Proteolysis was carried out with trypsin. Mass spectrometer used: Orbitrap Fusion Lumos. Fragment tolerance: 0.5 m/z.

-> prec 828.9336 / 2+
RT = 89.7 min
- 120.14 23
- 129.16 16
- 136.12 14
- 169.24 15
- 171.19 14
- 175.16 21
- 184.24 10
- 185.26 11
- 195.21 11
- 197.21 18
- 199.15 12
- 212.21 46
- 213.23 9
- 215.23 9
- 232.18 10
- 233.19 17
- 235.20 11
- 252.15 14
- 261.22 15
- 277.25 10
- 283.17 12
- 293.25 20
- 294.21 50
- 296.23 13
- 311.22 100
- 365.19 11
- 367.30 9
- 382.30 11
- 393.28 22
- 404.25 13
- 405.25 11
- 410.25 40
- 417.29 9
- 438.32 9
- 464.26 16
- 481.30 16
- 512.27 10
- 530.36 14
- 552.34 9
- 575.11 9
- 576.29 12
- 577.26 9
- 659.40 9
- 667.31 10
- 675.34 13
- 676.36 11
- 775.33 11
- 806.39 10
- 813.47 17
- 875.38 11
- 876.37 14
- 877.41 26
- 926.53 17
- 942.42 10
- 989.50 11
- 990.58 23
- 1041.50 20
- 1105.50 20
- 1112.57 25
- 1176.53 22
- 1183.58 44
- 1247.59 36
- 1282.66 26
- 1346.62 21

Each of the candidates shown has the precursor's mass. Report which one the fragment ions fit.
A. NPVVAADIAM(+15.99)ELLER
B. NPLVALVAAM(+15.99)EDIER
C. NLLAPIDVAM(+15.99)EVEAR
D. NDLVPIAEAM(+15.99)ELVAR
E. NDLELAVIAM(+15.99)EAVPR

Answer: A (NPVVAADIAM(+15.99)ELLER). Looking at matched b and y ions, we get 17 for A, 4 for B, 4 for C, 1 for D and 1 for E.

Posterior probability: 0.99
Peak assignments: y1 at 175.16, a2 at 184.24, b2 at 212.21, a3 at 283.17, b3-H2O at 293.25, b3-NH3 at 294.21, b3 at 311.22, a4 at 382.30, b4-NH3 at 393.28, b4 at 410.25, y3 at 417.29, b5-NH3 at 464.26, b5 at 481.30, y4 at 530.36, b6 at 552.34, y5 at 659.40, b7 at 667.31, y6 at 806.39, y7 at 877.41, y8 at 990.58, y9 at 1105.50, y10 at 1176.53, y11 at 1247.59, y12 at 1346.62